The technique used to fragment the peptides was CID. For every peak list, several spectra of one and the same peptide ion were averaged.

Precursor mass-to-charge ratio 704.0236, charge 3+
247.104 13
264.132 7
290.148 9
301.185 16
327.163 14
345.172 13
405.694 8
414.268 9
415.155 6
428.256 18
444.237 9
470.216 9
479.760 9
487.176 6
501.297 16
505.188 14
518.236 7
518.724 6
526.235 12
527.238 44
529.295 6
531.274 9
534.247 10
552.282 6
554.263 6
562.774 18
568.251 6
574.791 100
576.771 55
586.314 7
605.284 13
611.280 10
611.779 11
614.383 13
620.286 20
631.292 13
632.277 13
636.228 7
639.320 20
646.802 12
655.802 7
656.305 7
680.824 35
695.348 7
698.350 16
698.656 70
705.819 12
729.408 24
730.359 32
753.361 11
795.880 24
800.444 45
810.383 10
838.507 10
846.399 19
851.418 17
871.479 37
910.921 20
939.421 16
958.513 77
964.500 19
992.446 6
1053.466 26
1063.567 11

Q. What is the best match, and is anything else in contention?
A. AHGPYINGENVSAADLSLGPK, 99%

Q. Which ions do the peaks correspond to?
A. 301.185 -> y3, 405.694 -> b8^2+, 414.268 -> y4, 415.155 -> int NGEN, 470.216 -> b9^2+, 479.760 -> y10^2+, 501.297 -> y5, 518.236 -> b10-H2O^2+, 518.724 -> b10-NH3^2+, 526.235 -> b5, 527.238 -> b10^2+, 529.295 -> y11^2+, 576.771 -> b11^2+, 586.314 -> y12^2+, 611.280 -> b12-H2O^2+, 611.779 -> b12-NH3^2+, 614.383 -> y6, 620.286 -> b12^2+, 639.320 -> b6, 646.802 -> b13-H2O^2+, 655.802 -> b13^2+, 656.305 -> b13^2+ iso1, 729.408 -> y7, 753.361 -> b7, 800.444 -> y8, 810.383 -> b8, 871.479 -> y9, 939.421 -> b9, 958.513 -> y10, 1053.466 -> b10

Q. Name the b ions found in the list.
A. b5, b6, b7, b8, b9, b10, b11, b12 and b13.